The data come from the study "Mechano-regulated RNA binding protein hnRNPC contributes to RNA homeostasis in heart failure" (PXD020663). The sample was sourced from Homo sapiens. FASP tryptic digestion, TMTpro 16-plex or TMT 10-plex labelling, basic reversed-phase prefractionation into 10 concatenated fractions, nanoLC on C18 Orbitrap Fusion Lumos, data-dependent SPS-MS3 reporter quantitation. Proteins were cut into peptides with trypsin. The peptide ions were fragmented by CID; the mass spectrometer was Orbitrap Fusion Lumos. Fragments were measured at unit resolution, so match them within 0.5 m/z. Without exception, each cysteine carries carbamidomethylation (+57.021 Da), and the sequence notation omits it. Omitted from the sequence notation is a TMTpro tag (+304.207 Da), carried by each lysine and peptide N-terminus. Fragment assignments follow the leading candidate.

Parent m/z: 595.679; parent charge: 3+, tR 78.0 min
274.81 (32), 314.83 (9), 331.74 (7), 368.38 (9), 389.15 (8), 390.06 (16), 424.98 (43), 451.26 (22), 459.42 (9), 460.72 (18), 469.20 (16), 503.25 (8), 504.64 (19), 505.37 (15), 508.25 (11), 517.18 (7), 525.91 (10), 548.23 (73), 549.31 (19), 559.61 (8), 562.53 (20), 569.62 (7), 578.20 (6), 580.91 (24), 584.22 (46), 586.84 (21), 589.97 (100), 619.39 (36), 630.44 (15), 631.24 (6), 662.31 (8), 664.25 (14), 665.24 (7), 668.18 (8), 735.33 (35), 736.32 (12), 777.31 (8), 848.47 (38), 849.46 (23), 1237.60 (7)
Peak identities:
  451.26 y_1+ +K
  548.23 y_2+ +P
  274.81 y_2++
  662.31 y_3+ +N
  331.74 y_3++
  777.31 y_4+ +D
  389.15 y_4++
  469.20 y_5++ +C
  525.91 y_6++ +L
  664.25 b_3+ +VFL
  735.33 b_4+ +A
  848.47 b_5+ +L
  424.98 b_5++
  504.64 b_6++ +C
  562.53 b_7++ +D
  1237.60 b_8+ +N
  619.39 b_8++
  668.18 b_9++ +P
  460.72 y_5-NH3++ or y_5-H2O++
  549.31 y_2+ isotope
  665.24 b_3+ isotope
  736.32 b_4+ isotope
  849.46 b_5+ isotope
Proposed sequence: VFLALCDNPK (0.99)
Modified residues: only the fixed ones; Molecular formula: C69[13C]14H135N15[15N]4O21S; Cleavages seen: 7 of 9; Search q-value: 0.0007; Organism: Homo sapiens; Neutral mass: 1784.015 Da; Residues whose order the peaks leave open: V1-L3